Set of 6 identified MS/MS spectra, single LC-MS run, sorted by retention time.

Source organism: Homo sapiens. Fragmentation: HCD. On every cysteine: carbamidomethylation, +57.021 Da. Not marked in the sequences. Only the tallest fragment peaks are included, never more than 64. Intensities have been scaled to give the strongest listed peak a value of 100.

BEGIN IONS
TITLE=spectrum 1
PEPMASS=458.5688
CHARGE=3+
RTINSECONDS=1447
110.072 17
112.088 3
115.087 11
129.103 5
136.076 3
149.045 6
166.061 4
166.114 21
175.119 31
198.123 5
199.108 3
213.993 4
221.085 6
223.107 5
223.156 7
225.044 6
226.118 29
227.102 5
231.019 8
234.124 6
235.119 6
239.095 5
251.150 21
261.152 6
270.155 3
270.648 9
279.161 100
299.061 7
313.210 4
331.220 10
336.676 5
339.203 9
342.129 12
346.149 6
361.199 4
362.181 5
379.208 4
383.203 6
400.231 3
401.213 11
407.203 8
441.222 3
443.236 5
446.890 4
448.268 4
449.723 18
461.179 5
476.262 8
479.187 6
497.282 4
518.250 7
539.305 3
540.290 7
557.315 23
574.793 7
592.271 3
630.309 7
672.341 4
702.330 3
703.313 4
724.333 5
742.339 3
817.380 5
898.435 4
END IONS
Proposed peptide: PQLHPEDPERR (high, 99%)
Ions assigned: immonium H = 110.072; immonium R-NH3 = 112.088; y2 2+ = 166.114; y1 = 175.119; a2 = 198.123; internal-PE-CO = 199.108; internal-LH-CO = 223.156; b2 = 226.118; internal-PE = 227.102; internal-HP = 235.119; internal-LH = 251.150; y4-H2O 2+ = 270.155; y4-NH3 2+ = 270.648; y4 2+ = 279.161; y2-H2O = 313.210; y2 = 331.220; y5 2+ = 336.676; b3 = 339.203; internal-PED = 342.129; internal-QLH = 379.208; internal-PER = 383.203; y3-NH3 = 443.236; a4 = 448.268; y7 2+ = 449.723; b4 = 476.262; internal-HPED = 479.187; y8 2+ = 518.250; y4-H2O = 539.305; y4-NH3 = 540.290; y4 = 557.315; y9 2+ = 574.793; y10-NH3 2+ = 630.309; y5 = 672.341; b7 = 817.380; y7 = 898.435

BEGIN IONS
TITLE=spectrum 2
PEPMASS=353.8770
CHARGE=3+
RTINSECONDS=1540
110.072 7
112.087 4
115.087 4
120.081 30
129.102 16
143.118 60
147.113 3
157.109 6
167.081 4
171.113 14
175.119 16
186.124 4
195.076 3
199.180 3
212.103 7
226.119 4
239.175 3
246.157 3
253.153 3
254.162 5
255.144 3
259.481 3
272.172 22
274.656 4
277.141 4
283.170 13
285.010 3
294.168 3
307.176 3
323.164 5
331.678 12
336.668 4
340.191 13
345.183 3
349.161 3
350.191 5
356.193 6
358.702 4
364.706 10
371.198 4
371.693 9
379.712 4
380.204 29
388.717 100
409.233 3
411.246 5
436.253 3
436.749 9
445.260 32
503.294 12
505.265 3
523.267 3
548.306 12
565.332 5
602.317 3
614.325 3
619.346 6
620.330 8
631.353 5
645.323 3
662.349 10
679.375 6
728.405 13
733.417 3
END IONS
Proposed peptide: GLLPNHRPR (high, 99%)
Ions assigned: immonium H = 110.072; immonium R-NH3 = 112.087; a2 = 143.118; y1-H2O = 157.109; b2 = 171.113; y1 = 175.119; internal-PN = 212.103; y2-H2O = 254.162; y2-NH3 = 255.144; y6 3+ = 259.481; y2 = 272.172; y4-NH3 2+ = 274.656; y4 2+ = 283.170; internal-HR = 294.168; y5-NH3 2+ = 331.678; y5 2+ = 340.191; internal-PNH = 349.161; y6-NH3 2+ = 380.204; y6 2+ = 388.717; y3-NH3 = 411.246; y7-NH3 2+ = 436.749; y7 2+ = 445.260; internal-PNHR = 505.265; y4-NH3 = 548.306; y4 = 565.332; internal-PNHRP = 602.317; y5-NH3 = 662.349; y5 = 679.375

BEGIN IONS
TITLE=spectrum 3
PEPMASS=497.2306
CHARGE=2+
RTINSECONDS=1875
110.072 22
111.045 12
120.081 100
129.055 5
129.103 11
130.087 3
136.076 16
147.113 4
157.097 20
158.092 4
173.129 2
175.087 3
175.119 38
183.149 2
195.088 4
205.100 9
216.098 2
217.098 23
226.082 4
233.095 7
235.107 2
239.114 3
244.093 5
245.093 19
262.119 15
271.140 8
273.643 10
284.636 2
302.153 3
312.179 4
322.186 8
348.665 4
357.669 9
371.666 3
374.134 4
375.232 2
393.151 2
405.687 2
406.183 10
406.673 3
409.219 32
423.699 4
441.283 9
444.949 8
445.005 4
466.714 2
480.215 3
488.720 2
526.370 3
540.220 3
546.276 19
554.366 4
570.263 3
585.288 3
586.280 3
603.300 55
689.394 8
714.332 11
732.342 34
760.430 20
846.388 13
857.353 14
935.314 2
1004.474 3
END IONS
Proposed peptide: FNEGHSFR (high, 99%)
Ions assigned: immonium H = 110.072; immonium F = 120.081; y1-NH3 = 158.092; y1 = 175.119; internal-GH = 195.088; internal-NE-CO = 216.098; internal-SF-H2O = 217.098; internal-NE-H2O = 226.082; internal-SF = 235.107; internal-NE = 244.093; b2-NH3 = 245.093; b2 = 262.119; y4 2+ = 273.643; y5 2+ = 302.153; y2 = 322.186; y6-H2O 2+ = 357.669; b3-NH3 = 374.134; y3 = 409.219; y7 2+ = 423.699; p-NH3 2+ = 488.720; y4 = 546.276; y5-H2O = 585.288; y5 = 603.300; y6-H2O = 714.332; y6 = 732.342; y7 = 846.388

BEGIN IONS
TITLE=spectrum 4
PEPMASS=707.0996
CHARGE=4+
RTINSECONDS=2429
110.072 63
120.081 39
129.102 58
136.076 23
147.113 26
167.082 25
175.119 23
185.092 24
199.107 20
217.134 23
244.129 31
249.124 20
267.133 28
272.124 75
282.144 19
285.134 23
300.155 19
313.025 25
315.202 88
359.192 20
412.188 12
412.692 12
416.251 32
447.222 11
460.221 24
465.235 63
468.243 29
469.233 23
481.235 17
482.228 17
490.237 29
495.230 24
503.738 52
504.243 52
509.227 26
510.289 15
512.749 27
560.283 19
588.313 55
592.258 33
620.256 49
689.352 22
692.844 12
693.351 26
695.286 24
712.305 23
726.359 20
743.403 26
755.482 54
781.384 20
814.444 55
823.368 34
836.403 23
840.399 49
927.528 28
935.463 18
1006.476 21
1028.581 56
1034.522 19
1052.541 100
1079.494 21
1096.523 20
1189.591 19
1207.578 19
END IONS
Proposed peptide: KPFHTDNPSIQGQWHPFTNKPTTF (fairly high, 90%)
Ions assigned: immonium H = 110.072; immonium F = 120.081; y2-H2O = 249.124; y2 = 267.133; internal-PTT-H2O = 282.144; internal-PTT = 300.155; b7-NH3 2+ = 412.188; b7-NH3 2+ M+1 = 412.692; y4-H2O = 447.222; b8-H2O 2+ = 460.221; y4 = 465.235; b8 2+ = 469.233; b9-H2O 2+ = 503.738; b9-H2O 2+ M+1 = 504.243; internal-GQWH = 509.227; b4 = 510.289; b9 2+ = 512.749; b10-H2O 2+ = 560.283; internal-PFTNK = 588.313; y6-H2O = 689.352; internal-PFHTDN = 712.305; b6 = 726.359; b7-NH3 = 823.368; y14-NH3 2+ = 836.403; b7 = 840.399; b9-H2O = 1006.476; y9-H2O = 1034.522; y9 = 1052.541; y10 = 1189.591

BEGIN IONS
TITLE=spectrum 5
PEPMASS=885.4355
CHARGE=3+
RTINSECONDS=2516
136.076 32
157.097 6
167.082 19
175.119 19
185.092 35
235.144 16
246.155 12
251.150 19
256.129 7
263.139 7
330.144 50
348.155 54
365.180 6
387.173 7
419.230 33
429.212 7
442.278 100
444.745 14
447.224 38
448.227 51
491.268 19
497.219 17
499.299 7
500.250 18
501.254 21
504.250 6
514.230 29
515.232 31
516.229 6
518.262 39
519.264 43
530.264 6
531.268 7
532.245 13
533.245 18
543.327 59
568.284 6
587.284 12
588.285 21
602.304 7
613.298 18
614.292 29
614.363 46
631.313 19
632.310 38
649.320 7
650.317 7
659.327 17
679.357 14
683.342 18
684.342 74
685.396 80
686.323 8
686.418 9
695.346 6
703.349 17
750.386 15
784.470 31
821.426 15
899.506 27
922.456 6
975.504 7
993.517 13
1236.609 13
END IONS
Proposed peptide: (+42.01)-LHTAANAAATATETTCQDVAATPVAR (fairly high, 90%)
Ions assigned: y1 = 175.119; y2 = 246.155; y4 = 442.278; b11 2+ = 518.262; y5 = 543.327; y6 = 614.363; b6-H2O = 632.310; b6 = 650.317; y7 = 685.396; y13 2+ = 695.346; b7-H2O = 703.349; y8 = 784.470; y9 = 899.506

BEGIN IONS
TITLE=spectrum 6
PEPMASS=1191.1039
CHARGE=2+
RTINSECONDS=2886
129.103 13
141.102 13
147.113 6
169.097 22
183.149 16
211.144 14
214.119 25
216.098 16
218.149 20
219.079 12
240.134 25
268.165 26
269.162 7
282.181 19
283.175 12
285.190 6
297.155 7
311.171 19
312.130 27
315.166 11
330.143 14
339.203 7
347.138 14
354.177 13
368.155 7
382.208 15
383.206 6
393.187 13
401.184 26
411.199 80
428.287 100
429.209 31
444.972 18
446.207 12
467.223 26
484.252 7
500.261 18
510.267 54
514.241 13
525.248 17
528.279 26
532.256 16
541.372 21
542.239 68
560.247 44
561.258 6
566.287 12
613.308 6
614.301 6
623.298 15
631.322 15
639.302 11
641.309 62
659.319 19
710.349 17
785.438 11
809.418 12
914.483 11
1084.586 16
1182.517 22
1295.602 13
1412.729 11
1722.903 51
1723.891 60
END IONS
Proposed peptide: GGVMSGAVPAAAAQEAVEEDIPIAK (fairly high, 90%)
Ions assigned: y1-H2O = 129.103; y1 = 147.113; b3 = 214.119; internal-SGA = 216.098; y2 = 218.149; internal-PAA = 240.134; internal-AVP = 268.165; internal-PIA = 282.181; internal-PAAA = 311.171; internal-SGAV = 315.166; internal-AVPA = 339.203; internal-MSGA = 347.138; internal-PAAAA = 382.208; y4 = 428.287; internal-PAAAAQ = 510.267; a7 = 532.256; y5 = 541.372; b7-H2O = 542.239; b7 = 560.247; a8 = 631.322; b8-H2O = 641.309; b8 = 659.319; y7 = 785.438; y8 = 914.483; y10 = 1084.586; y13 = 1412.729; y17 = 1722.903